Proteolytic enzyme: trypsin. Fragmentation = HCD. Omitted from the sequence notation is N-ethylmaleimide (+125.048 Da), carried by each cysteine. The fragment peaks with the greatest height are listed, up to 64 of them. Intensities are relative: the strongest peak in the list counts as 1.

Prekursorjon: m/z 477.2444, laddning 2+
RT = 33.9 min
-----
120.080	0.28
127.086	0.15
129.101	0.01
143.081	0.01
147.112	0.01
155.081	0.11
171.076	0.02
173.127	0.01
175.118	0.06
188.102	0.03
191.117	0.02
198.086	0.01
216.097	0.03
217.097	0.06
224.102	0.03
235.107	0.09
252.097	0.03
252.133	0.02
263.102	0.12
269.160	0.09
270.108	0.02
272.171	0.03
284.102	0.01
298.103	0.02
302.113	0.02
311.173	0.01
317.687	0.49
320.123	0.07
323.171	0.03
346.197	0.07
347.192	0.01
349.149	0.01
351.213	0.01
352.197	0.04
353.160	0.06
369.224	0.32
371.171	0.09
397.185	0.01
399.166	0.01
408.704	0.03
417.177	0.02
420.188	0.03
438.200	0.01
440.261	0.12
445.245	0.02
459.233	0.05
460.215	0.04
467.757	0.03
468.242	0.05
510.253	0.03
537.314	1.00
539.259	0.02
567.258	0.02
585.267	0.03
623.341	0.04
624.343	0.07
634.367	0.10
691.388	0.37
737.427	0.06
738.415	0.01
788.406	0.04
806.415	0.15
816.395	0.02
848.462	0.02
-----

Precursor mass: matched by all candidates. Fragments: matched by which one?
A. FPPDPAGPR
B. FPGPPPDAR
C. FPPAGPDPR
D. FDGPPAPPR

Option D. Number of matched b and y ions: 3 for A, 2 for B, 3 for C and 15 for D.

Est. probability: 99%
Labelled peaks: imm F = 120.08, GP-CO internal = 127.09, GP internal = 155.08, y1 = 175.12, a2 = 235.11, GPP internal = 252.13, b2 = 263.10, y5++ = 269.16, DGP internal = 270.11, y2 = 272.17, b3-H2O = 302.11, y6++ = 317.69, b3 = 320.12, GPPA internal = 323.17, y7++ = 346.20, y3-H2O = 351.21, y3-NH3 = 352.20, y3 = 369.22, b4-H2O = 399.17, b4 = 417.18, y4 = 440.26, parent-H2O++ = 468.24, y5 = 537.31, b6-H2O = 567.26, b6 = 585.27, y6 = 634.37, y7 = 691.39, y8-H2O = 788.41, y8 = 806.42